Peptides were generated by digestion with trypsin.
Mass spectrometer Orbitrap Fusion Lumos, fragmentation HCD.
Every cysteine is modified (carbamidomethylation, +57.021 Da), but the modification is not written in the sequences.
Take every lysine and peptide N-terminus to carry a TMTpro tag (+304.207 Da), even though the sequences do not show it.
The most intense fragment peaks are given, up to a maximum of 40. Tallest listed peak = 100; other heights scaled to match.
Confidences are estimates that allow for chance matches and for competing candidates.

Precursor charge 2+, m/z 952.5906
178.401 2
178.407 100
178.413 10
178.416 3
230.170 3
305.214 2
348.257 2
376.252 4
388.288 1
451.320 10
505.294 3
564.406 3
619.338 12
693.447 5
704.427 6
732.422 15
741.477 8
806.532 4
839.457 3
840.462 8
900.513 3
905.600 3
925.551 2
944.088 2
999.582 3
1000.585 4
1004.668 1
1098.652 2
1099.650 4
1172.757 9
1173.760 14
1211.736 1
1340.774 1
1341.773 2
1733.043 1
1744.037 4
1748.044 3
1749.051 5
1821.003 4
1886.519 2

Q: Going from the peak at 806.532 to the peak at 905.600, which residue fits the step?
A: gap=99.068; residue=valine (V); residue mass=99.068

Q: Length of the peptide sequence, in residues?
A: It contains 12 residues.

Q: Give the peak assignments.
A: cleaved tag (305.214), a1 (348.257), b1 (376.252), y1 (451.320), b2 (505.294), y2 (564.406), b3 (619.338), y3 (693.447), a4 (704.427), b4 (732.422), y4 (806.532), b6 (900.513), y5 (905.600), b7 (999.582), b7 isotope (1000.585), y6 (1004.668), b8 (1098.652), y8 (1172.757), y8 isotope (1173.760), b9 (1211.736), b10 (1340.774)

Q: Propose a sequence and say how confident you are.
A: AENIPAVVIEIK
Reliability: almost certain

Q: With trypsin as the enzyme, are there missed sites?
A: There are none.

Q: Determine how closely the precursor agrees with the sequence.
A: Taking 952.5892 as the calculated m/z, the error equals +1.4 ppm.

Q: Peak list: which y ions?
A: y1, y2, y3, y4, y5, y6 and y8.

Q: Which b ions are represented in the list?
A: b1, b2, b3, b4, b6, b7, b8, b9 and b10.